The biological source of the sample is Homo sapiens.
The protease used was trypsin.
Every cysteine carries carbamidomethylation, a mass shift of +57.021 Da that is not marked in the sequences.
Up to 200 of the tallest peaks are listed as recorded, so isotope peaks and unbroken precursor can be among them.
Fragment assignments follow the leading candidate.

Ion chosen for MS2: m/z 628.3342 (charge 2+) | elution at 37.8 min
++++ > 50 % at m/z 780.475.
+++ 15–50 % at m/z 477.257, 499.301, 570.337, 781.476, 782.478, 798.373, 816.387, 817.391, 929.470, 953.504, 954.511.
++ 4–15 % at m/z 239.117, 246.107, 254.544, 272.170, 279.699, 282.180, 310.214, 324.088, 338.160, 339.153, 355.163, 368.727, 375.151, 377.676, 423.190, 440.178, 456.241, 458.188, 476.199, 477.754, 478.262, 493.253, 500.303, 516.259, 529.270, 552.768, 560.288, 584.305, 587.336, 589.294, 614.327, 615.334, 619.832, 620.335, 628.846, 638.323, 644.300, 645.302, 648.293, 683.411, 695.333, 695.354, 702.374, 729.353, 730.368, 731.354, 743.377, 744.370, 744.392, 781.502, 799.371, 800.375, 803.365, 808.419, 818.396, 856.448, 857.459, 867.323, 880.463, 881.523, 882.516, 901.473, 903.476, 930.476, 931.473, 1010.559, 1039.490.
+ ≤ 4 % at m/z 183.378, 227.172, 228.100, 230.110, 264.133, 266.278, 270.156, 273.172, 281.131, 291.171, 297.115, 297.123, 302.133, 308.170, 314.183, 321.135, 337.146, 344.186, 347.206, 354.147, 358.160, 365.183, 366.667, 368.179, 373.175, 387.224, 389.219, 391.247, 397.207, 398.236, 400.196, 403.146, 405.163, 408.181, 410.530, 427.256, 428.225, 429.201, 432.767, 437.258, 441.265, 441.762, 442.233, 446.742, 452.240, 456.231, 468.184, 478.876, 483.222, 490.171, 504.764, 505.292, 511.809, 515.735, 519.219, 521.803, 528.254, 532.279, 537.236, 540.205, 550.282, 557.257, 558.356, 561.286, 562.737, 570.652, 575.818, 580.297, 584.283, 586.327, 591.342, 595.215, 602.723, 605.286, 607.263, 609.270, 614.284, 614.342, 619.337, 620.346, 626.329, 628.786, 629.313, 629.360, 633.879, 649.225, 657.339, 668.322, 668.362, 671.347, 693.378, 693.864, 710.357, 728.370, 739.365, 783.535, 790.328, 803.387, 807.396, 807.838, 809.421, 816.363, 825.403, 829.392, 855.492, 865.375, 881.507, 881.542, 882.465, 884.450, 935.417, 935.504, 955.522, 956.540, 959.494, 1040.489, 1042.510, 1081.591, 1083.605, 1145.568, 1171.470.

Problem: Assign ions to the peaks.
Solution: [(272.170, "y2"), (499.301, "y5"), (570.337, "y6"), (683.411, "y7"), (780.475, "y8"), (881.523, "y9"), (441.265, "y9^2+"), (1010.559, "y10"), (1081.591, "y11"), (246.107, "b3"), (375.151, "b4"), (476.199, "b5"), (575.818, "y12-H2O^2+"), (228.100, "b3-H2O"), (458.188, "b5-H2O"), (668.322, "b7-H2O"), (739.365, "b8-H2O"), (619.337, "precursor-H2O^2+"), (619.832, "precursor-NH3^2+"), (282.180, "int(PLA)"), (302.133, "int(AET)"), (500.303, "y5 isotope"), (620.335, "precursor-NH3^2+ isotope"), (781.476, "y8 isotope"), (782.478, "y8 2nd isotope")]

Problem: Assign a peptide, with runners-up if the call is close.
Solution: SSAETPLAGGLPR
Assignment confidence: high, 99%

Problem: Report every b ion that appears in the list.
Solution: b3, b4 and b5.

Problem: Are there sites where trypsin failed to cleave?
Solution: No missed sites.